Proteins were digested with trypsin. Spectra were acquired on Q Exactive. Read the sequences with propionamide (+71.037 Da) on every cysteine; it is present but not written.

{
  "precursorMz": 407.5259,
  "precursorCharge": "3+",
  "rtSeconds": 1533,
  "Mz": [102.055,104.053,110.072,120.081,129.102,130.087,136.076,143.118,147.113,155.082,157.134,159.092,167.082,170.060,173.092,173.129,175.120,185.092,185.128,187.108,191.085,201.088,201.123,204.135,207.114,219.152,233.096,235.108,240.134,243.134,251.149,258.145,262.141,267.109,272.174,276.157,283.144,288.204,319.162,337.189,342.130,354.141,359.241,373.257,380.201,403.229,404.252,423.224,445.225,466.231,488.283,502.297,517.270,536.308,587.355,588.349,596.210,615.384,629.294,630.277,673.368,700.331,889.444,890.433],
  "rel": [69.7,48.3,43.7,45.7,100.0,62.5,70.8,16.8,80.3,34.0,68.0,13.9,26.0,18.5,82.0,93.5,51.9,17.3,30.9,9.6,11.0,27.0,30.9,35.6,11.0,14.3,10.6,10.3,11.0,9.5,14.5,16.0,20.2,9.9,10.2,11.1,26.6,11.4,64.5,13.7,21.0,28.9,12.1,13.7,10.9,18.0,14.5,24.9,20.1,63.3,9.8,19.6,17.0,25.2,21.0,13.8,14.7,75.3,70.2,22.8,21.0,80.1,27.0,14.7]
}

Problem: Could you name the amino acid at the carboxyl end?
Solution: Lysine, written K.

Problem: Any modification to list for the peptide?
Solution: No modification to report.

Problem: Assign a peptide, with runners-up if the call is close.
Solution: AEMSEHLFEK
How sure: firm, 99%

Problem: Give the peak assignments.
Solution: 147.113 = y_1, 276.157 = y_2, 423.224 = y_3, 536.308 = y_4, 673.368 = y_5, 337.189 = y_5(2+), 889.444 = y_7, 445.225 = y_7(2+), 201.088 = b_2, 129.102 = y_1-H2O, 130.087 = y_1-NH3, 258.145 = y_2-H2O, 173.092 = a_2, 354.141 = int SEH, 102.055 = imm E, 104.053 = imm M, 110.072 = imm H, 120.081 = imm F